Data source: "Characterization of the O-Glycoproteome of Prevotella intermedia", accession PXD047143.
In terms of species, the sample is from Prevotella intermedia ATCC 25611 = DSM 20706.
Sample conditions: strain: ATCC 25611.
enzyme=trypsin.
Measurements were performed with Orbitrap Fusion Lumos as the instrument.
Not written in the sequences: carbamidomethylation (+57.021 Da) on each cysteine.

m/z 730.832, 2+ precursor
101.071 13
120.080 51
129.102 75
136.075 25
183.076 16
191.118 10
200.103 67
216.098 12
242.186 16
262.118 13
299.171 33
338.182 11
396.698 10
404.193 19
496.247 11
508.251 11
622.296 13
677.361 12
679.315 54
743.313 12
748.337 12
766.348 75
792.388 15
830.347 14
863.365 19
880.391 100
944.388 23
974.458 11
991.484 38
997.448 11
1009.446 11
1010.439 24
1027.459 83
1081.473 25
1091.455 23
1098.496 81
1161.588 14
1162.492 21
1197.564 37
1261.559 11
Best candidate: AQVAFNSGNSM[+15.9949]YR (confidence 0.99)
Molecular formula: C61H93N19O21S
Neutral mass: 1459.649 Da
Order not fixed by the main ion series: A1-Q2, G8-M11, Y12-R13
Assigned peaks: 338.182 y2 +YR, 743.313 y6, 830.347 y7 +S, 944.388 y8 +N, 1091.455 y9 +F, 1162.492 y10 +A, 1261.559 y11 +V, 200.103 b2 +AQ, 299.171 b3 +V, 508.251 y4-64, 622.296 y5-64, 679.315 y6-64, 766.348 y7-64, 880.391 y8-64, 1027.459 y9-64, 1098.496 y10-64, 1197.564 y11-64, 183.076 b2-17, 101.071 imm(Q), 120.080 imm(F), 136.075 imm(Y)